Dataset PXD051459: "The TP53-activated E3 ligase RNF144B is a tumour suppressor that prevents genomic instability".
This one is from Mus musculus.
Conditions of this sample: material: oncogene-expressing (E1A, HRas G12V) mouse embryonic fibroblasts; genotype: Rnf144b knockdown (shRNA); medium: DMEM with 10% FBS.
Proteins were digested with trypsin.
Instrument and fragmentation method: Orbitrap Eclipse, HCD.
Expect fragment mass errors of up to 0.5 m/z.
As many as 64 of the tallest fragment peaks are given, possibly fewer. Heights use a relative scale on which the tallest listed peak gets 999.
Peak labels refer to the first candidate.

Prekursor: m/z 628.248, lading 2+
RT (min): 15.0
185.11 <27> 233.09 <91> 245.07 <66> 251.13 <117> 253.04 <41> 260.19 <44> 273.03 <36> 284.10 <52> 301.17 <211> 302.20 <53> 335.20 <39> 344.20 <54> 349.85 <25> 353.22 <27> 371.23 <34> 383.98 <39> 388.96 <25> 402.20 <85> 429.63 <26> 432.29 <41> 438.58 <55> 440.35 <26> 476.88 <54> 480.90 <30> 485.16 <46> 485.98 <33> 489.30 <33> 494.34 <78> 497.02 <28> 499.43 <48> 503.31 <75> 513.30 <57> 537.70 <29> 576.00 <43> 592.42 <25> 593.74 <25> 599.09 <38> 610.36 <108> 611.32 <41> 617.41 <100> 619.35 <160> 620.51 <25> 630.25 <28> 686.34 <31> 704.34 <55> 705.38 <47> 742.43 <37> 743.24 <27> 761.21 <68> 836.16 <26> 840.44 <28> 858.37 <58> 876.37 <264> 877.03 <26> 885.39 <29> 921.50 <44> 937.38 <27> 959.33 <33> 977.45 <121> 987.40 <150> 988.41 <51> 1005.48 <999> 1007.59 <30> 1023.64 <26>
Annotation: b9 = 1005.48, b8 = 876.37, b2 = 301.17, prec-H2O++ = 619.35, b9-H2O = 987.40, a9 = 977.45, y2 = 251.13, b5 = 617.41, y2-H2O = 233.09, b3 = 402.20, b8-H2O = 858.37, b6 = 704.34, b4 = 489.30, b6-H2O = 686.34, y9-H2O = 937.38
Best match: YHTSQSGDEMT (secure)
Mods: none | Chemical formula: C50H74N14O22S | Calculated mass: 1254.4823 Da | Bond coverage: 7 of 10 | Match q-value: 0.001 | Source protein: Heat shock protein HSP 90-beta (Hsp90ab1, P11499) | Organism: Mus musculus | Peptide ends: one end was not made by the enzyme | Residues the ladder does not order: Y1-H2, G7-D8, M10-T11